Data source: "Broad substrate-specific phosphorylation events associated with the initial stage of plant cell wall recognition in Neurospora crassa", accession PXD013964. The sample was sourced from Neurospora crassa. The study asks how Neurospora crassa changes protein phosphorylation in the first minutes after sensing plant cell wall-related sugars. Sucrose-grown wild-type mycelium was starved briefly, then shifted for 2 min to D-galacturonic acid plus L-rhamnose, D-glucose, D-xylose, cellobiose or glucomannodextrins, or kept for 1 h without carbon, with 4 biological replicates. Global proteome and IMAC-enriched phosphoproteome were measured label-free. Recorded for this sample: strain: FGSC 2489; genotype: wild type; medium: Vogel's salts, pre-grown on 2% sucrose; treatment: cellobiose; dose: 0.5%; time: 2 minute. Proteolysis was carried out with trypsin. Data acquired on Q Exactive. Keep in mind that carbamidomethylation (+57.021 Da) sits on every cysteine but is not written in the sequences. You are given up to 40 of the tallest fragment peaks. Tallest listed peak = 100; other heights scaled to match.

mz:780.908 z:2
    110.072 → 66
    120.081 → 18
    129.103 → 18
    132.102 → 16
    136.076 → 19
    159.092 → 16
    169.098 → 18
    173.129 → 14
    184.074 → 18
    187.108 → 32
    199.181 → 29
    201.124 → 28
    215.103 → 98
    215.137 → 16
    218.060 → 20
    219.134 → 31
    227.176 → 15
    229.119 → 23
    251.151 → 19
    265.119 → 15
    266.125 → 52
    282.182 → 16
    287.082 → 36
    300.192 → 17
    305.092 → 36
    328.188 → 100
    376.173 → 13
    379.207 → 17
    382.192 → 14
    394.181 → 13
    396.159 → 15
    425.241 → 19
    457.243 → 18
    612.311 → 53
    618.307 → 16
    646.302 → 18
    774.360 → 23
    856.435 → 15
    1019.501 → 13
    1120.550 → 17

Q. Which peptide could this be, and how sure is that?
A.
#1 VDLLTYMLHQQSL (prob. 99%)

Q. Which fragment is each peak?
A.
110.072  Imm-H
132.102  y1
136.076  Imm-Y
187.108  a2
199.181  int LL-28
201.124  y2-18
215.103  b2
219.134  y2
227.176  int LL
229.119  int DL
251.151  int LH
265.119  int TY
266.125  int HQ
300.192  a3
328.188  b3
379.207  int LHQ
382.192  int MLH
394.181  int HQQ
396.159  int TYM
457.243  y4-18
612.311  y5
856.435  y7
1019.501  y8
1120.550  y9

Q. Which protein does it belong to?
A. Cystathionine beta-synthase (NCU08216, Q7S3M7), residues 516 to 528.